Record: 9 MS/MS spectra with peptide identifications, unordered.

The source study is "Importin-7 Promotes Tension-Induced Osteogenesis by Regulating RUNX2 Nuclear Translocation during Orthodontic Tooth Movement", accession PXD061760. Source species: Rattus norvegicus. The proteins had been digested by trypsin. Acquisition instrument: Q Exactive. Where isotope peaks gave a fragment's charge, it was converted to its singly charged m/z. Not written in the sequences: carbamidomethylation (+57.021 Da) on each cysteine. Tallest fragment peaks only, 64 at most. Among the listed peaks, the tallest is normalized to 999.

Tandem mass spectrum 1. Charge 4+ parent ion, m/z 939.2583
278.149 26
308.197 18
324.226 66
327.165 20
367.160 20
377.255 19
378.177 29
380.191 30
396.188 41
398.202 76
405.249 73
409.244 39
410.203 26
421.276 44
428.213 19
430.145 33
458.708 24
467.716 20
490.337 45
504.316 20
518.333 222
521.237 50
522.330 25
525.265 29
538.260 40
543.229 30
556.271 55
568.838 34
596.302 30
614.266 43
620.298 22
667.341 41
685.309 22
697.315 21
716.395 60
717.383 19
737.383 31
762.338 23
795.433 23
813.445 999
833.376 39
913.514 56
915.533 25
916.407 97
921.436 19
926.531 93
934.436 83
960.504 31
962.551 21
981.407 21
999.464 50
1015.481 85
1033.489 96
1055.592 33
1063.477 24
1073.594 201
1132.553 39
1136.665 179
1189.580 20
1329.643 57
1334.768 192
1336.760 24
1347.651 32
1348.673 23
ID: ASPATQPPPLLPPSNPGPDATVVGSAPTPLLPPSATAAAK - high
Precursor mass error: +1.4 ppm
Bond coverage: 10 of 39
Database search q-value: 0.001
From protein: KH domain-containing, RNA-binding, signal transduction-associated protein 1 (Khdrbs1, Q91V33)
Measured neutral mass: 3753.004 Da
What each peak is: int. PPL = 308.197, int. PLL = 324.226, b4 = 327.165, int. PGPD = 367.160, int. PPSN = 396.188, int. PATQ = 398.202, int. PPPL = 405.249, int. PTPL = 409.244, b5-H2O = 410.203, b5 = 428.213, int. PPPLL = 518.333, int. PTPLL = 522.330, int. PPSATA = 525.265, b6-H2O = 538.260, b6 = 556.271, y12 2+ = 568.838, y8 = 716.395, y9-H2O = 795.433, y9 = 813.445, y10 = 926.531, b10 = 960.504, b11-H2O = 1055.592, b11 = 1073.594, y12 = 1136.665, y14 = 1334.768

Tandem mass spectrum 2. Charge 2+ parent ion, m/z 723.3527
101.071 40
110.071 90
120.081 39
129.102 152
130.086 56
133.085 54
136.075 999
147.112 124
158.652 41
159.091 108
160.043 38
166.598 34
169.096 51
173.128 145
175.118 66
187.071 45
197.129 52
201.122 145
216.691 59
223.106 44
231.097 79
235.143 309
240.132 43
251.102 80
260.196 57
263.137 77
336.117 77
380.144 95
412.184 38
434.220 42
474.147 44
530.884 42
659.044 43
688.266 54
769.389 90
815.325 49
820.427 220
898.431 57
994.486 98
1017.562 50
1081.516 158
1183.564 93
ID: VYGDIEYCSVIK - high
Precursor mass error: +0.0 ppm
Bond coverage: 5 of 11
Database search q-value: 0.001
From protein: RNA-binding protein 45 (Rbm45, Q8CFD1)
Measured neutral mass: 1444.691 Da
What each peak is: y1-H2O = 129.102, y1-NH3 = 130.086, imm Y = 136.075, y1 = 147.112, a2 = 235.143, y2 = 260.196, b2 = 263.137, int. YGD = 336.117, y6 = 769.389, y7 = 898.431, y8-NH3 = 994.486, y10 = 1183.564

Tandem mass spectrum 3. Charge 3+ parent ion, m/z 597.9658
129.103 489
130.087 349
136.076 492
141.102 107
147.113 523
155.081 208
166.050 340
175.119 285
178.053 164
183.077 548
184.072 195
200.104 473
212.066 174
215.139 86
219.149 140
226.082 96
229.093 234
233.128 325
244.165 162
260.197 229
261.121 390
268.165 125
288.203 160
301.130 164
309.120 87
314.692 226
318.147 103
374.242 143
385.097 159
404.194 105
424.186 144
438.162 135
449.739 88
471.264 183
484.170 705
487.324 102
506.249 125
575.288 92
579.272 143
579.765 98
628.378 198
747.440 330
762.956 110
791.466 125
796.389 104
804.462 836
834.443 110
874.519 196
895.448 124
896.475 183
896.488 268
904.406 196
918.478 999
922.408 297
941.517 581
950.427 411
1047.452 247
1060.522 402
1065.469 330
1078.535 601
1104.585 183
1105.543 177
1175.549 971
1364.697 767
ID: AQNNPYYHGPYLNLK - very high
Precursor mass error: +0.9 ppm
Bond coverage: 10 of 14
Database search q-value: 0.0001
Measured neutral mass: 1790.876 Da
What each peak is: y1-H2O = 129.103, y1-NH3 = 130.087, imm Y = 136.076, y1 = 147.113, b2-NH3 = 183.077, b2 = 200.104, y4 2+ = 244.165, y2 = 260.197, int. GPY = 318.147, y3 = 374.242, int. PYY = 424.186, y8 2+ = 471.264, y4 = 487.324, y6 = 747.440, y7 = 804.462, y8 = 941.517, y9 = 1104.585, y11 = 1364.697

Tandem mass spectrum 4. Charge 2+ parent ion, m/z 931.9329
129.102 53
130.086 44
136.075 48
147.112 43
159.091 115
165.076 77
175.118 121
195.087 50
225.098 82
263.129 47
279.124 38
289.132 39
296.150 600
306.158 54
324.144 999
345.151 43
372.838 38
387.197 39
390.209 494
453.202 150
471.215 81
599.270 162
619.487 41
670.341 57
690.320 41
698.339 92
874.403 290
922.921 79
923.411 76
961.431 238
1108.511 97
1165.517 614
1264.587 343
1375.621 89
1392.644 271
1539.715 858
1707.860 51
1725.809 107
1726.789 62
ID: HWFQVGFSPSGAGDGASR - very high
Precursor mass error: +0.9 ppm
Bond coverage: 11 of 17
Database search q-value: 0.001
From protein: Protein-lysine 6-oxidase (Lox, P16636)
Measured neutral mass: 1861.851 Da
What each peak is: imm W = 159.091, y1 = 175.118, a2 = 296.150, b2 = 324.144, y4 = 390.209, b3-H2O = 453.202, b3 = 471.215, b4 = 599.270, a5 = 670.341, y8 = 690.320, b5 = 698.339, y10 = 874.403, precursor-H2O 2+ = 922.921, precursor-NH3 2+ = 923.411, y11 = 961.431, y12 = 1108.511, y13 = 1165.517, y14 = 1264.587, y15-NH3 = 1375.621, y15 = 1392.644, y16 = 1539.715, y17 = 1725.809

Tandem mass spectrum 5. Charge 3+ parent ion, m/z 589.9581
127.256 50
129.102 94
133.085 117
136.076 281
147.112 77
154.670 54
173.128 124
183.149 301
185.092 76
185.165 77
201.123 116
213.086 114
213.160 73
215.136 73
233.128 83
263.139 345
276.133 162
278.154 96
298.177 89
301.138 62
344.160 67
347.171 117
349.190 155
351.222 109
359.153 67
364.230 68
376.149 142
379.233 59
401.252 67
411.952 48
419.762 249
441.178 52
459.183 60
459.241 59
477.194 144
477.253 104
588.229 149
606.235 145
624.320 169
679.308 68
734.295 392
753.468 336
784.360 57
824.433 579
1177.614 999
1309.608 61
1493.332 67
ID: DPYTEQPISLFQAMK - very high
Precursor mass error: -1.4 ppm
Bond coverage: 11 of 14
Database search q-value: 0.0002
From protein: Plectin (Plec, P30427)
Measured neutral mass: 1766.852 Da
What each peak is: y1-H2O = 129.102, imm Y = 136.076, y1 = 147.112, a2 = 185.092, b2 = 213.086, y2 = 278.154, int. PIS = 298.177, int. FQA = 347.171, y3 = 349.190, int. TEQ = 359.153, b3 = 376.149, b4-H2O = 459.183, y4-H2O = 459.241, b4 = 477.194, y4 = 477.253, b5-H2O = 588.229, b5 = 606.235, y5 = 624.320, b6 = 734.295, y7 = 824.433

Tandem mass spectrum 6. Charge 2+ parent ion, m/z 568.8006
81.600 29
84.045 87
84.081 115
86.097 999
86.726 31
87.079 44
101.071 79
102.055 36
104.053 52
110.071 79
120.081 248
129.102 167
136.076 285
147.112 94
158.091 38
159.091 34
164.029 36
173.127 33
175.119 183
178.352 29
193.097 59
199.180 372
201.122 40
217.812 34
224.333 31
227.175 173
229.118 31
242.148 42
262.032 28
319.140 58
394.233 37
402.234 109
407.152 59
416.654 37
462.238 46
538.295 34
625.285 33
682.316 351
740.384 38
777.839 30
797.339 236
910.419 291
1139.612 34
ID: LLLDGYSAER - very high
Precursor mass error: -0.6 ppm
Bond coverage: 6 of 9
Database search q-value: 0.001
From protein: Dystonin (Dst, A0A8I5ZQD4)
Measured neutral mass: 1135.587 Da
What each peak is: imm E-H2O = 84.045, imm L/I = 86.097, imm E = 102.055, imm Y = 136.076, y1-NH3 = 158.091, y1 = 175.119, a2 = 199.180, int. LD-CO = 201.122, b2 = 227.175, int. LD = 229.118, y4 = 462.238, y5 = 625.285, y6 = 682.316, y7 = 797.339, y8 = 910.419

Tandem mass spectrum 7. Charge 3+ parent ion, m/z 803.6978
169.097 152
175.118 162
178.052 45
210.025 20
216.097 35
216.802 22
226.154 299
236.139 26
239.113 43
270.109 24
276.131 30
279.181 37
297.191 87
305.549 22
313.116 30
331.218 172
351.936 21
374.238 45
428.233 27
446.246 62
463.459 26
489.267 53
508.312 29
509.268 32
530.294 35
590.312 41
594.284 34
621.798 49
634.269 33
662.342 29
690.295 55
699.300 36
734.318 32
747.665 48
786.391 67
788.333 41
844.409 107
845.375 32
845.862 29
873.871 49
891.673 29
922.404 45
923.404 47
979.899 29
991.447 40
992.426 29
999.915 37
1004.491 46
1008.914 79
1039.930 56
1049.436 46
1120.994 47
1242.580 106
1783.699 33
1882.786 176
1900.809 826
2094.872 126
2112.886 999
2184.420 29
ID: APKPDGPGGGPGGSHMGGNYGDDRR - high
Precursor mass error: +1.6 ppm
Bond coverage: 9 of 24
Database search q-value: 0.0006
Measured neutral mass: 2408.072 Da
What each peak is: b2 = 169.097, y1 = 175.118, int. PK = 226.154, int. PDG = 270.109, b3-H2O = 279.181, b3 = 297.191, y2 = 331.218, y3-H2O = 428.233, y3 = 446.246, b5 = 509.268, y23 3+ = 747.665, y15 2+ = 788.333, y18 2+ = 873.871, y19 2+ = 922.404, y9-NH3 = 992.426, y21-NH3 2+ = 999.915, b23 2+ = 1039.930, y23 2+ = 1120.994, y20-H2O = 1882.786, y20 = 1900.809, y22-H2O = 2094.872, y22 = 2112.886

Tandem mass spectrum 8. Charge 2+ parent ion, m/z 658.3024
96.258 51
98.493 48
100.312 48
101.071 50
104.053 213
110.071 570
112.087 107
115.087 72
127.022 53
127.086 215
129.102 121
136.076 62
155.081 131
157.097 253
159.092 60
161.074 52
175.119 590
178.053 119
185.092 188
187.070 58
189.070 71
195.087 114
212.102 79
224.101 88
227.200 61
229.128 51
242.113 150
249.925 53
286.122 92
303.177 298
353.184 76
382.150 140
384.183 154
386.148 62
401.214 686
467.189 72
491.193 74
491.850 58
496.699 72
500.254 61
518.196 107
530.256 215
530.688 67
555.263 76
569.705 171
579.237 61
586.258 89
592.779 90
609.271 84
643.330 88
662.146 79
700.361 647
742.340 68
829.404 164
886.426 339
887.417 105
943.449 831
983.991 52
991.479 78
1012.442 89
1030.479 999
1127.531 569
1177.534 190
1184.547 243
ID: MGPSGGEGIEPER - very high
Precursor mass error: +2.2 ppm
Bond coverage: 11 of 12
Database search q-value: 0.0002
From protein: LIM and SH3 domain protein 1 (Lasp1, Q99MZ8)
Measured neutral mass: 1314.590 Da
What each peak is: imm M = 104.053, imm R-NH3 = 112.087, int. GP-CO = 127.086, int. GP = 155.081, int. PS-CO = 157.097, a2 = 161.074, y1 = 175.119, int. PS = 185.092, int. GE = 187.070, b2 = 189.070, int. GPS-H2O = 224.101, int. GPS = 242.113, b3 = 286.122, y3-NH3 = 384.183, y3 = 401.214, y4 = 530.256, y11-H2O 2+ = 555.263, y12 2+ = 592.779, y6 = 700.361, y7 = 829.404, y8 = 886.426, y9 = 943.449, b11 = 1012.442, y10 = 1030.479, y11 = 1127.531, y12 = 1184.547

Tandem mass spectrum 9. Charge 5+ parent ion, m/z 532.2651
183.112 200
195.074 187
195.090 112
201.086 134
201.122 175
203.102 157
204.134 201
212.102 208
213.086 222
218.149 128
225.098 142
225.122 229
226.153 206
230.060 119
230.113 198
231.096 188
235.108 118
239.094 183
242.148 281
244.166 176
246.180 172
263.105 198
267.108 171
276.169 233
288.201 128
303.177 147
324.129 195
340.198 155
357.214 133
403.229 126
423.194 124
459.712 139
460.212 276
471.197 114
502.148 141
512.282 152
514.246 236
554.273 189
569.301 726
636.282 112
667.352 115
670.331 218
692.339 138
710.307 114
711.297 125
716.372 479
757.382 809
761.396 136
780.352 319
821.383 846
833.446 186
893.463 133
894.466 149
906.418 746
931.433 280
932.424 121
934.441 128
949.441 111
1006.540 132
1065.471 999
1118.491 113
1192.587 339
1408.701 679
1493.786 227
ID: EEFKPNKPKPCALCNQFGHEVK - high
Precursor mass error: +0.0 ppm
Bond coverage: 6 of 21
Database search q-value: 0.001
From protein: 5'-3' exoribonuclease (Xrn2, A6K799)
Measured neutral mass: 2656.289 Da
What each peak is: a2 = 231.096, y2 = 246.180, int. GHE = 324.129, int. KPN = 340.198, y3-H2O = 357.214, int. GHEV = 423.194, int. FGHE = 471.197, y4 = 512.282, int. PKPCA = 554.273, y5 = 569.301, int. PKPCAL = 667.352, y6 = 716.372, b13-H2O 2+ = 761.396, y13 2+ = 780.352, y9 = 1118.491, b12-H2O = 1408.701